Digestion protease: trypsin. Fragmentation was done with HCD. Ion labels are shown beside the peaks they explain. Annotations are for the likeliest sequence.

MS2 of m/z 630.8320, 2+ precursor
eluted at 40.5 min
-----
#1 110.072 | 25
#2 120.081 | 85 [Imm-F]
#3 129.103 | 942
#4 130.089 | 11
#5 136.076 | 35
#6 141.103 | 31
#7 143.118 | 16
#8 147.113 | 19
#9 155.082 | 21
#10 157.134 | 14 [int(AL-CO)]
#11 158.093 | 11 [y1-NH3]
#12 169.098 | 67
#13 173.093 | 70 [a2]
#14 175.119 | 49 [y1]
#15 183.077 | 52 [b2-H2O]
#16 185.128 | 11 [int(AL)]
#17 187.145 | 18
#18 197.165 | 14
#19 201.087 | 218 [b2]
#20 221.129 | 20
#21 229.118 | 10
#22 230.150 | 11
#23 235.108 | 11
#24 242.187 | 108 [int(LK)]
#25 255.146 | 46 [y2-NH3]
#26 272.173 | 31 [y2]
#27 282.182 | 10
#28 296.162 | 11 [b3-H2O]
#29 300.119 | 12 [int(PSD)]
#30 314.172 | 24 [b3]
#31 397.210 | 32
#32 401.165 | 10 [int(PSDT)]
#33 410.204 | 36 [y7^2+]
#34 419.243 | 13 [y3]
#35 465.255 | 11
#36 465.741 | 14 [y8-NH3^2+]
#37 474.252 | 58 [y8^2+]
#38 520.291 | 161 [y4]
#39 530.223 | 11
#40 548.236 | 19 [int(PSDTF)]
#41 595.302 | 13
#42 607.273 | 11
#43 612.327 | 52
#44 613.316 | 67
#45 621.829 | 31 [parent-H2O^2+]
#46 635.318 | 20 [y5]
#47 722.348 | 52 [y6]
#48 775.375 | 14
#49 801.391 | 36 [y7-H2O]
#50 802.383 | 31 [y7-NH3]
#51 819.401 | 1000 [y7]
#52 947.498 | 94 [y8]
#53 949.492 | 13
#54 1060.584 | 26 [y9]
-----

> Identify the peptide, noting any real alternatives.
EALKPSDTFPR
P(correct): 99%
Not ruled out: none

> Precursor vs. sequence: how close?
Theoretical m/z = 630.8328, thus error = -1.2 ppm.